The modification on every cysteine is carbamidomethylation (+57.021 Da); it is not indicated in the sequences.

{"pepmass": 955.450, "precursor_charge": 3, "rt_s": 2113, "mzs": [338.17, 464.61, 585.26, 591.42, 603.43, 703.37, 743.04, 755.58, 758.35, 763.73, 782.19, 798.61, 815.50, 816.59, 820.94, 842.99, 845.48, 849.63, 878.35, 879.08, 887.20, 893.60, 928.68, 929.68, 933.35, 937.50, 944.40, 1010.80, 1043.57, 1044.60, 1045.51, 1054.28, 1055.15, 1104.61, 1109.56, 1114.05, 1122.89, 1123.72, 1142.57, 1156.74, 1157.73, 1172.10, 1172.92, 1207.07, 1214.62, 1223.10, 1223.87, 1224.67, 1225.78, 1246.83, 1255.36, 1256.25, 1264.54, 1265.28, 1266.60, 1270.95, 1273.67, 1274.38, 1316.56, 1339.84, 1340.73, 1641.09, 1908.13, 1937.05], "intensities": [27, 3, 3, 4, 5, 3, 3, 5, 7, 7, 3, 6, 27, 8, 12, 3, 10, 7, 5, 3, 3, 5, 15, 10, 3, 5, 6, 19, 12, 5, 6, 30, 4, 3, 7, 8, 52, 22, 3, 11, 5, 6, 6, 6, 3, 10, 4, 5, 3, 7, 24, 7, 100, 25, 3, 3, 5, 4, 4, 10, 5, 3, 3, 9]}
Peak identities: 338.17 -> y2+ +YR, 815.50 -> y6+, 928.68 -> y7+ +L, 1043.57 -> y8+ +D, 1156.74 -> y9+ +L, 763.73 -> y12++ +QQI, 1641.09 -> y13+ +D, 820.94 -> y13++, 1010.80 -> y16++ +YTN[+0.9840], 1054.28 -> y17++ +S, 1122.89 -> y18++ +H, 1172.10 -> y19++ +V, 758.35 -> b7+, 845.48 -> b8+ +S, 1109.56 -> b10+ +YT, 1224.67 -> b11+ +N[+0.9840], 1339.84 -> b12+ +D, 1937.05 -> b17+, 1142.57 -> b20++ +LPH, 1264.54 -> b22++ +KD, 603.43 -> b6-H2O+, 1255.36 -> b22-H2O++, 816.59 -> y6+ isotope, 929.68 -> y7+ isotope, 1044.60 -> y8+ isotope, 1157.73 -> y9+ isotope, 1225.78 -> b11+ isotope, 1340.73 -> b12+ isotope
Putative peptide: GMMTTVHSYTN[+0.9840]DQQILDLPHKDYR
Est. probability: 85%
Competing matches: GMMTTVHSYTNDQQ[+0.9840]ILDLPHKDYR (prob. 5%); GMMTTVHSYTNDQ[+0.9840]QILDLPHKDYR (prob. 5%)
Formula: C123H190N34O41S2; Monoisotopic mass: 2863.3269 Da; Matched intensity: 68%; Bond coverage: 13 of 23; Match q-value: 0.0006; Protein: Glyceraldehyde-3-phosphate dehydrogenase 1 (gapA, P09124); Protein positions: 173-196; Species: Bacillus subtilis; Stretches of unproven order: G1-T5, Y9-T10, Q13-I15, P19-H20, K21-D22, Y23-R24

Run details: The sample was taken from Bacillus subtilis subsp. subtilis str. 168. Experimental condition: strain: 168 trp+; material: cells (intracellular proteins); extract: Arg-C digest; method: LTQ Orbitrap Elite, CID. Fragmentation technique: CID. MS2 resolution: low (0.5 m/z tolerance).